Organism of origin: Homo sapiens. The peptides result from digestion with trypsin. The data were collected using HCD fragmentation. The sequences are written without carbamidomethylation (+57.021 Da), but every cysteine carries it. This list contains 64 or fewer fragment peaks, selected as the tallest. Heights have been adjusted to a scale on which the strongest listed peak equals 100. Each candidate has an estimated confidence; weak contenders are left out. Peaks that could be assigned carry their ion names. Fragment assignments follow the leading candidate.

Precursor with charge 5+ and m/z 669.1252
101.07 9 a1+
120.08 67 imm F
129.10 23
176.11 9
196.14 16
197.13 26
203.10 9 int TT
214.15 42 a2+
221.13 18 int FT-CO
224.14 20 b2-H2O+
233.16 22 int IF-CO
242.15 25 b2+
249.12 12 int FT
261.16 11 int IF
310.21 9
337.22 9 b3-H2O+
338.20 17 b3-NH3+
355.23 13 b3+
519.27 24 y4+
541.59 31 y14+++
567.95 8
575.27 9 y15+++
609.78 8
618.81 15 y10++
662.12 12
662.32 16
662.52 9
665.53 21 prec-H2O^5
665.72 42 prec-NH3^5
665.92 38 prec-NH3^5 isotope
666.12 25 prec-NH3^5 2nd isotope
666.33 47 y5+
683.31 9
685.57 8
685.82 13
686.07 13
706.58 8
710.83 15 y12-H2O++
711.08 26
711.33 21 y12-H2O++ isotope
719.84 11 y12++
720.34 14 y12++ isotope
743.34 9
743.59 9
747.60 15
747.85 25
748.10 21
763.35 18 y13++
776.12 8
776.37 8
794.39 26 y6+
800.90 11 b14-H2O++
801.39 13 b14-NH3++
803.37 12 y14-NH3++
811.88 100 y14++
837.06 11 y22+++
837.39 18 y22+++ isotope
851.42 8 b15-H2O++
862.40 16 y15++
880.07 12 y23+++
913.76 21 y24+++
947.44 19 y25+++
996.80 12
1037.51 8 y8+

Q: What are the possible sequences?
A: QLIFTTEDNGKENKTPSSDAQDKQFGTWR
Conf.: near certain
Also possible: none

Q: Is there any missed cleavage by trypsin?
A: n = 3; after K11, K14 and K23.

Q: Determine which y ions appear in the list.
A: y4, y5, y6, y8, y10, y12, y13, y14, y15, y22, y23, y24 and y25.

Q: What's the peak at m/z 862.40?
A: The ion y15++ gives the peak at m/z 862.40; it corresponds to the last 15 residues (TPSSDAQDKQFGTWR), charge 2+.

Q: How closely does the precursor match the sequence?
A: The calculated m/z is 669.1265, so the error is -1.9 ppm.